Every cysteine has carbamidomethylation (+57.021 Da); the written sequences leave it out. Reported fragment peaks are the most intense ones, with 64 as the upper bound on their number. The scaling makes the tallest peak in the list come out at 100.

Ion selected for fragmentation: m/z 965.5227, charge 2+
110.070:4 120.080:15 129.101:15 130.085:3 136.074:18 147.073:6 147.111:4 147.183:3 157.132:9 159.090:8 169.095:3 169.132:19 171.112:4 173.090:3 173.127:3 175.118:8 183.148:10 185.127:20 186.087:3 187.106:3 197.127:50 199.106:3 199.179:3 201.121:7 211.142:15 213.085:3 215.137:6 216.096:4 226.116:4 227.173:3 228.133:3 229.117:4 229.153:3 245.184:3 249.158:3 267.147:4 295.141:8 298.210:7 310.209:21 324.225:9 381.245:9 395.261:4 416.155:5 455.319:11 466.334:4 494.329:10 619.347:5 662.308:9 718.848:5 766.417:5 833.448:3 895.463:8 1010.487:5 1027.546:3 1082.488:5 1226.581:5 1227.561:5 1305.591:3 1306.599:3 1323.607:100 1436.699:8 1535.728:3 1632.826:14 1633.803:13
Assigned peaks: immonium F 120.080 | immonium Y 136.074 | a2 157.132 | internal PV-CO 169.132 | y1 175.118 | internal LP-CO 183.148 | b2 185.127 | internal PV 197.127 | internal LL-CO 199.179 | internal LP 211.142 | internal LL 227.173 | b3 298.210 | internal LPV 310.209 | internal LLP 324.225 | b4 395.261 | a5 466.334 | b5 494.329 | y5 619.347 | y11++ 662.308 | y12++ 718.848 | y6 766.417 | y7 895.463 | y8 1010.487 | y11-H2O 1305.591 | y11-H2O isotope 1306.599 | y11 1323.607 | y12 1436.699 | y14 1632.826
Peptide: ALLPVIPSEDEFPYAIR, 0.99
Formula: C91H140N20O26
Intensity explained: 69%
Backbone bonds with an ion: 10 of 16
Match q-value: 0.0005
Measured neutral mass: 1929.031 Da

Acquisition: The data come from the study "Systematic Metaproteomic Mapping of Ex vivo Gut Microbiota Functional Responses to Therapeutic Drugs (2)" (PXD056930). Sample conditions: organism: human gut metagenome; material: feces (ex vivo cultured gut microbiota). Peptides were produced with trypsin as the protease. Mass spectrometer: Orbitrap Exploris 480. Fragmentation method: HCD.